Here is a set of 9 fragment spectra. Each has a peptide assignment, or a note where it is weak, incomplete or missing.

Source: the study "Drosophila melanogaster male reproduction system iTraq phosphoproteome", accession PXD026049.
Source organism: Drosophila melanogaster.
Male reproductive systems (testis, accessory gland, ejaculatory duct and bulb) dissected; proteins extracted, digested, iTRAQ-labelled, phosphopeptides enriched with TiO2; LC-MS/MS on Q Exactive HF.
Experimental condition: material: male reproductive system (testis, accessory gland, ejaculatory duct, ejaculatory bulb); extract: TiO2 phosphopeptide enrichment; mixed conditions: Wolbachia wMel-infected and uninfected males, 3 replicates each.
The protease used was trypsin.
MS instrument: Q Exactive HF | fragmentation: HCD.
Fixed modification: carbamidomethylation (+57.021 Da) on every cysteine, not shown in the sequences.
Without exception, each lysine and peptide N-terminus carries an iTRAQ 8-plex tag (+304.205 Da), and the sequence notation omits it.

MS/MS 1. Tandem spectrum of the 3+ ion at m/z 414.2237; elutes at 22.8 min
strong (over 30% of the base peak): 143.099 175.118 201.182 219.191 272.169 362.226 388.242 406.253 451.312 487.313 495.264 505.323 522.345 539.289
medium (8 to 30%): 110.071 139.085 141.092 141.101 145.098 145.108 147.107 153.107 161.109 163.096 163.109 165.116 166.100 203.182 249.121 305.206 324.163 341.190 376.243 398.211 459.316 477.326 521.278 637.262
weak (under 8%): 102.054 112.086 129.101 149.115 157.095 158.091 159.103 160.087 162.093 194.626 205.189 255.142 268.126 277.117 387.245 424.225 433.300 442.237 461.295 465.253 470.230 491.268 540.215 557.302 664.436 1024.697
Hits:
1. TVVPTS(+79.97)PR 95%
Calculated monoisotopic mass: 1239.6531 Da; Source protein: GEO09379p1 (Dmel\CG32388, Q8T0J9)
Assigned peaks:
| m/z | ion |
|---|---|
| 272.17 | y2 |
| 406.25 | b1 |
| 505.32 | b2 |
| 539.29 | y5-H3PO4 |
| 487.31 | b2-H2O |
| 175.12 | y1 |
| 477.33 | a2 |
| 341.19 | y3-H3PO4 |
| 637.26 | y5 |
| 158.09 | y1-NH3 |
| 442.24 | y4-H3PO4 |
| 540.22 | y4 |
| 255.14 | y2-NH3 |
| 112.09 | imm R-NH3 |

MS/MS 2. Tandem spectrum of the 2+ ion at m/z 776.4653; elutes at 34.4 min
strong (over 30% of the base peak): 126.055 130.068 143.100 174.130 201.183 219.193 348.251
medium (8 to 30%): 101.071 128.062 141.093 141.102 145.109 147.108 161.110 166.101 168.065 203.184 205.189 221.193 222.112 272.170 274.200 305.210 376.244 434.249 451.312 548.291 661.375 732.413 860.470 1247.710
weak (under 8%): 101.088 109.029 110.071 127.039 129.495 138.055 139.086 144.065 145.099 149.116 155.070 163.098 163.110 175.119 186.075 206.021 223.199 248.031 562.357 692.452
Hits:
1. ENLAQIQK 90%
Calculated monoisotopic mass: 1550.9242 Da; Source protein: General odorant-binding protein 99a (Obp99a, Q9VAJ4)
Assigned peaks:
| m/z | ion |
|---|---|
| 101.07 | imm Q |
| 305.21 | whole tag |
| 434.25 | b1 |
| 860.47 | b5 |
| 732.41 | b4 |
| 451.31 | y1 |
| 661.38 | b3 |
| 548.29 | b2 |
| 692.45 | y3 |

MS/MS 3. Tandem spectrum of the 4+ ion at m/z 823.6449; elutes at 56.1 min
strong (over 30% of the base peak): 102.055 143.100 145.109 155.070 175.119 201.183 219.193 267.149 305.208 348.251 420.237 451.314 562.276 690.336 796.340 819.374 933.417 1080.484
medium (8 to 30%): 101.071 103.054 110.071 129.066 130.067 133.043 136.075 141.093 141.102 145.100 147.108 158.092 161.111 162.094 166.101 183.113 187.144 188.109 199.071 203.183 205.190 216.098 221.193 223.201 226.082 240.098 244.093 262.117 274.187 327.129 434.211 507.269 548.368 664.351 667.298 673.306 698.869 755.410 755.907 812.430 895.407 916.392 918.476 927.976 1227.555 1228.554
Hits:
1. DSCEVKS(+79.97)LNETIFFNEQQCVR 99%
Calculated monoisotopic mass: 3290.5562 Da
Assigned peaks:
| m/z | ion |
|---|---|
| 175.12 | y1 |
| 420.24 | b1 |
| 690.34 | y5 |
| 933.42 | y7 |
| 796.34 | b4 |
| 1080.48 | y8 |
| 819.37 | y6 |
| 102.06 | imm E |
| 562.28 | y4 |
| 101.07 | imm Q |
| 434.21 | y3 |
| 1228.55 | y9 iso1 |
| 1227.56 | y9 |
| 755.91 | b8-H3PO4++ iso1 |
| 507.27 | b2 |
| 667.30 | b3 |
| 895.41 | b5 |
| 274.19 | y2 |
| 664.35 | b6++ |
| 755.41 | b8-H3PO4++ |
| 916.39 | y7-NH3 |
| 698.87 | b7-H3PO4++ |
| 673.31 | y5-NH3 |
| 812.43 | b9-H3PO4++ |
| 158.09 | y1-NH3 |
| 133.04 | imm C(cam) |

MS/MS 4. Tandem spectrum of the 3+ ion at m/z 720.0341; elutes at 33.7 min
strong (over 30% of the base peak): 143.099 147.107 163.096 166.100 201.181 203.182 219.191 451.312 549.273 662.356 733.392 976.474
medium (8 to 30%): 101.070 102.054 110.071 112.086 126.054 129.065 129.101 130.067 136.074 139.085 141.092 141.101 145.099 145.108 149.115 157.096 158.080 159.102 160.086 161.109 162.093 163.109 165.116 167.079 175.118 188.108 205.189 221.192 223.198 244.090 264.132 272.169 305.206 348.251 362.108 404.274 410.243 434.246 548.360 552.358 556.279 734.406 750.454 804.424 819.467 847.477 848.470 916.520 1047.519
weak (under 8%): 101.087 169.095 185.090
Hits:
1. EDLAAGDAPPS(+79.97)PTTK 98%
Calculated monoisotopic mass: 2157.0816 Da
Assigned peaks:
| m/z | ion |
|---|---|
| 451.31 | y1 |
| 549.27 | b2 |
| 976.47 | b7 |
| 733.39 | b4 |
| 662.36 | b3 |
| 305.21 | whole tag |
| 362.11 | int. PPS(+79.97) |
| 244.09 | int. AGD |
| 102.05 | imm E |
| 750.45 | y4 |
| 1047.52 | b8 |
| 434.25 | b1 |
| 552.36 | y2 |
| 410.24 | y5-H3PO4++ |
| 916.52 | y6-H3PO4 |
| 804.42 | b5 |
| 556.28 | y7++ |

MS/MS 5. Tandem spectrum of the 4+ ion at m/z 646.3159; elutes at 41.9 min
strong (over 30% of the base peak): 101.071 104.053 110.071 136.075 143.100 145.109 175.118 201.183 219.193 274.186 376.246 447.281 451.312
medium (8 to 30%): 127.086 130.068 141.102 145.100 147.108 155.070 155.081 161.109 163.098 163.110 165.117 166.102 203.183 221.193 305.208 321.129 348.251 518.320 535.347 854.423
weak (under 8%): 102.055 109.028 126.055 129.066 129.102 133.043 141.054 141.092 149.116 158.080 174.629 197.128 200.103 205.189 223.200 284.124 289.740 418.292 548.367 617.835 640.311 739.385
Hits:
1. AAAQMPGYSS(+79.97)PIREVGGHDVR 50%
2. AAAQMPGY(+79.97)SSPIREVGGHDVR 25%
3. AAAQMPGYS(+79.97)SPIREVGGHDVR 15%
Assigned peaks, assuming the first:
| m/z | ion |
|---|---|
| 274.19 | y2 |
| 447.28 | b2 |
| 104.05 | imm M |
| 376.25 | b1 |
| 136.08 | imm Y |
| 175.12 | y1 |
| 101.07 | imm Q |
| 110.07 | imm H |
| 518.32 | b3 |
| 155.08 | int. PG |
| 348.25 | a1 |
| 127.09 | int. PG-CO |
| 854.42 | y16-H3PO4++ |
| 617.84 | y11++ |
| 739.39 | y7 |
| 640.31 | y6 |
| 200.10 | int. AQ |
| 102.06 | imm E |

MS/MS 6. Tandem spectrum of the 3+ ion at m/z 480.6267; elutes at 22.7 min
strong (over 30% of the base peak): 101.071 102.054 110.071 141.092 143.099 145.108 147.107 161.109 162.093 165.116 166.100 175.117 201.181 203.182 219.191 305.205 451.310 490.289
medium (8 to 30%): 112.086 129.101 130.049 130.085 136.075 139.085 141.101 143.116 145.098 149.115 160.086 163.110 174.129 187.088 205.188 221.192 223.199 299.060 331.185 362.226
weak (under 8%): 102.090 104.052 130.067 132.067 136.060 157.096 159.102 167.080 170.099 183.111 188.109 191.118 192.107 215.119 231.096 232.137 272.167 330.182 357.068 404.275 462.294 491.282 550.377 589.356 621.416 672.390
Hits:
1. GQVTEAVK 90%
Calculated monoisotopic mass: 1438.8605 Da; Source protein: Aldo-keto reductase 1B (Ar1, M9PF61)
Assigned peaks:
| m/z | ion |
|---|---|
| 451.31 | y1 |
| 490.29 | b2 |
| 102.05 | imm E |
| 101.07 | imm Q |
| 362.23 | b1 |
| 550.38 | y2 |
| 621.42 | y3 |
| 462.29 | a2 |
| 589.36 | b3 |
| 672.39 | b4-H2O |

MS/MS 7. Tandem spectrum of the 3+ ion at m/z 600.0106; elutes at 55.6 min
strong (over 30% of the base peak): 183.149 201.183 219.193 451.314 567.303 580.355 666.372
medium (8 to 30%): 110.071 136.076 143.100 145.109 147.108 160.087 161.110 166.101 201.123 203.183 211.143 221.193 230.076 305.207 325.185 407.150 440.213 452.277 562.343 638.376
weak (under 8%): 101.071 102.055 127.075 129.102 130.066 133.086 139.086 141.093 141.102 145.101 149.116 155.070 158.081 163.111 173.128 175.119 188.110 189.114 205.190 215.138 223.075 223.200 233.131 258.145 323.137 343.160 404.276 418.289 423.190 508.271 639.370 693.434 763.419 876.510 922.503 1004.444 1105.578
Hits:
1. FDVPINDIEK 99%
Calculated monoisotopic mass: 1797.0134 Da; Source protein: Small ribosomal subunit protein uS8A (RpS15Aa, P48149)
Assigned peaks:
| m/z | ion |
|---|---|
| 567.30 | b2 |
| 666.37 | b3 |
| 451.31 | y1 |
| 580.36 | y2 |
| 440.21 | int. PIND |
| 305.21 | whole tag |
| 452.28 | b1 |
| 562.34 | y2-H2O |
| 638.38 | a3 |
| 325.19 | int. PIN |
| 102.06 | imm E |
| 343.16 | int. IND |
| 876.51 | b5 |
| 763.42 | b4 |
| 922.50 | y5 |
| 693.43 | y3 |
| 1105.58 | b7 |

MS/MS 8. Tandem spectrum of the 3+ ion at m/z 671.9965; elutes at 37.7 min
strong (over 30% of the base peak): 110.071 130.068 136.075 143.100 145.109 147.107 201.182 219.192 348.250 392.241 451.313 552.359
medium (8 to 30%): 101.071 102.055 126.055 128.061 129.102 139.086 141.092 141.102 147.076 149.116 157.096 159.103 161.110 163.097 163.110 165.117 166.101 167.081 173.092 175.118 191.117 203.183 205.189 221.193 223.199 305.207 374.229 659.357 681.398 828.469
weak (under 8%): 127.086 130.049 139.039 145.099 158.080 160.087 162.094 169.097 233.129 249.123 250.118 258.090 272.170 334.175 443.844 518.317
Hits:
1. SPTS(+79.97)PCTAFETK 75%
2. SPT(+79.97)SPCTAFETK 20%
Source protein: LD10135p (A16, Q9VK43)
Assigned peaks, assuming the first:
| m/z | ion |
|---|---|
| 392.24 | b1 |
| 451.31 | y1 |
| 552.36 | y2 |
| 659.36 | b4-H3PO4 |
| 305.21 | whole tag |
| 681.40 | y3 |
| 102.06 | imm E |
| 828.47 | y4 |

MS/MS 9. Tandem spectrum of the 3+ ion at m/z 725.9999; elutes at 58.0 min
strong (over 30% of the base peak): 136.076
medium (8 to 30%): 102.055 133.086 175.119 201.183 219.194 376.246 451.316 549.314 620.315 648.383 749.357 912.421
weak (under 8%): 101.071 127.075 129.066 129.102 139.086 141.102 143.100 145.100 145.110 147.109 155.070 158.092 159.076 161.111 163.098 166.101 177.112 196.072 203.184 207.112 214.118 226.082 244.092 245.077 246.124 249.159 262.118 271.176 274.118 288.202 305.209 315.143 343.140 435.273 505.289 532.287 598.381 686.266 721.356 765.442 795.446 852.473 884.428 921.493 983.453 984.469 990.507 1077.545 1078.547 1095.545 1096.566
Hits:
1. AEDEYASSS(+79.97)GFVNFLR 55%
2. AEDEYASS(+79.97)SGFVNFLR 25%
3. AEDEYAS(+79.97)SSGFVNFLR 20%
Assigned peaks, assuming the first:
| m/z | ion |
|---|---|
| 136.08 | imm Y |
| 749.36 | b4 |
| 175.12 | y1 |
| 620.32 | b3 |
| 648.38 | y5 |
| 102.06 | imm E |
| 376.25 | b1 |
| 549.31 | y4 |
| 912.42 | b5 |
| 505.29 | b2 |
| 305.21 | whole tag |
| 435.27 | y3 |
| 852.47 | y7 |
| 884.43 | a5 |
| 245.08 | int. ED |
| 983.45 | b6 |
| 921.49 | y8-H3PO4 |
| 288.20 | y2 |
| 159.08 | int. AS |
| 214.12 | int. VN |
| 158.09 | y1-NH3 |
| 271.18 | y2-NH3 |
| 795.45 | y6 |
| 532.29 | y4-NH3 |
| 262.12 | int. NF |
| 1095.55 | y10-H3PO4 |